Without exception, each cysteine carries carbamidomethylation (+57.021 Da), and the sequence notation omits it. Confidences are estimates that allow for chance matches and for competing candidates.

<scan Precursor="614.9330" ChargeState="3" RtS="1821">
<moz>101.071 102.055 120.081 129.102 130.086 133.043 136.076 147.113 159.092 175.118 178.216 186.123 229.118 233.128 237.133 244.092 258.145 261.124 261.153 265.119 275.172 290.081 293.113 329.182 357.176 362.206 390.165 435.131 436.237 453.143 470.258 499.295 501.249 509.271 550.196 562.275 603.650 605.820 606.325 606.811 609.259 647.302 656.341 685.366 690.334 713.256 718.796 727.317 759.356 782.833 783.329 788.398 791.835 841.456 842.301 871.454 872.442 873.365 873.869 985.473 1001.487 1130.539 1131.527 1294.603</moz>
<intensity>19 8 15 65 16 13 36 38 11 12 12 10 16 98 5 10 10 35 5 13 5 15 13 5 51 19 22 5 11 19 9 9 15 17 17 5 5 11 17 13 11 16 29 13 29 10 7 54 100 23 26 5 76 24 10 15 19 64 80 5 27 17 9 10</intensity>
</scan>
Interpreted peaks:
101.071 Imm-Q
102.055 Imm-E
120.081 Imm-F
129.102 y(1)-H2O
130.086 y(1)-NH3
133.043 Imm-C(cam)
136.076 Imm-Y
147.113 y(1)
186.123 internal GK
233.128 a(2)
258.145 y(2)-NH3
261.124 b(2)
265.119 internal YE-CO
275.172 y(2)
290.081 internal EC
293.113 internal YE
362.206 y(3)
390.165 b(3)
435.131 internal YEC-H2O
453.143 internal YEC
501.249 y(8)^2+
509.271 y(4)
550.196 b(4)
609.259 precursor-NH3^3+
647.302 y(10)^2+
656.341 y(5)
713.256 b(5)
718.796 y(11)-NH3^2+
727.317 y(11)^2+
782.833 y(12)-H2O^2+
783.329 y(12)-NH3^2+
791.835 y(12)^2+
841.456 y(7)
842.301 b(6)
873.365 y(13)^2+
873.869 y(13)^2+ 13C
1001.487 y(8)
1130.539 y(9)
1131.527 y(9) 13C
Ranking:
* PYECYECGKFFSQK (99%)
Modified residues: only the fixed ones; Molecular formula: C83H115N19O25S2; Mass error: +1.0 ppm; Intensity explained: 71%; Residues the ladder does not order: G8-K9

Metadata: The sample: run type: standard; material: synthetic tryptic peptide pool. Measured on Orbitrap Fusion ETD (HCD). The sample consists of synthetic peptides.